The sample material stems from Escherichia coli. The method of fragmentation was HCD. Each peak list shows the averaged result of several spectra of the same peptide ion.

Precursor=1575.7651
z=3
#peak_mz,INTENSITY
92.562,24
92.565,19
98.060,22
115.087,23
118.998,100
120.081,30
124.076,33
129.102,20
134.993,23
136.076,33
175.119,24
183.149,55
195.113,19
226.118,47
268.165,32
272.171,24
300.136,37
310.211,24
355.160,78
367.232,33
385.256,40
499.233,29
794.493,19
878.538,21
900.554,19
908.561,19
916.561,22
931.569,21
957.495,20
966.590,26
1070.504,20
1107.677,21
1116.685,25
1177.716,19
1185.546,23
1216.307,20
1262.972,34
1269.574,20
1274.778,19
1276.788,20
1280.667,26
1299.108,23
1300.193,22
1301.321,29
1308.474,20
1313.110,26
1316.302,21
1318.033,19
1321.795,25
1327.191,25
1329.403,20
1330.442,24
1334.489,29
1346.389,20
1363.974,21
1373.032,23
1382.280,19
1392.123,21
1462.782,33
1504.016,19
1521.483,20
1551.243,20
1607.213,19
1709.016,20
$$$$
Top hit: IPLVGTYC[+57.0215]TFMPQEIPMAAGAVVVSLC[+57.0215]STSDETIEEAEKDLPR (toss-up)
Marked peaks:
immonium F	120.081
immonium Y	136.076
y1	175.119
a2	183.149
y2	272.171
y3	385.256
y8	957.495